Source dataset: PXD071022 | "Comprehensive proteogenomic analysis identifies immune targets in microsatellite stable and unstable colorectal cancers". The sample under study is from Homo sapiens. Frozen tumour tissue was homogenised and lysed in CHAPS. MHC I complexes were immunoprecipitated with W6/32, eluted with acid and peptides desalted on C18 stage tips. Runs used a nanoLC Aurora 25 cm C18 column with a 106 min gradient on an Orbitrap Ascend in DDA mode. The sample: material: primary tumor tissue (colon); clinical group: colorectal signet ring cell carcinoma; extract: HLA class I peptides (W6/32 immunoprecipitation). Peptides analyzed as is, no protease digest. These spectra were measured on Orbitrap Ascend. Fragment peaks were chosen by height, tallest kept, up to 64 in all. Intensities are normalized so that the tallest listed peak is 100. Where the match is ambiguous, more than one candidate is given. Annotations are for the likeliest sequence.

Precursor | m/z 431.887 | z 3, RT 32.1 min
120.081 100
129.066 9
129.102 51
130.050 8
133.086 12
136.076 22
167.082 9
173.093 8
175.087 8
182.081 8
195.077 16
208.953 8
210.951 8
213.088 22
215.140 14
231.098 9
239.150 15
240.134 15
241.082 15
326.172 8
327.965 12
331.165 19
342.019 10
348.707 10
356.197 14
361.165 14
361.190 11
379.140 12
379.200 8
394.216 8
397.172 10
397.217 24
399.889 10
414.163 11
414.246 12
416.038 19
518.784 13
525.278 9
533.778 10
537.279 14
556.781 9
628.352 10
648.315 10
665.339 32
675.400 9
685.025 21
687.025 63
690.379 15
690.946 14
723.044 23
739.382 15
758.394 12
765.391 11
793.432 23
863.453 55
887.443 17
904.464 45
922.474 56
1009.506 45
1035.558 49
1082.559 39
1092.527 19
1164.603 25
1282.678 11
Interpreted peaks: imm F = 120.081, a2 = 231.098, b2-H2O = 241.082, y6++ = 397.217, y4 = 537.279, y5-NH3 = 648.315, y5 = 665.339, y6 = 793.432, y7-H2O = 904.464, y7 = 922.474, b8-H2O = 1009.506, y8 = 1035.558, y9 = 1164.603
Candidates, best first:
1. EEIEKQRNTF | 99%
Mods: none | Calculated mass: 1292.6361 Da | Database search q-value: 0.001 | Protein: A-kinase anchor protein 9 (AKAP9, Q99996) | Position in protein: 841-850 | Neutral mass: 1292.639 Da | Order taken from the database: R7-F10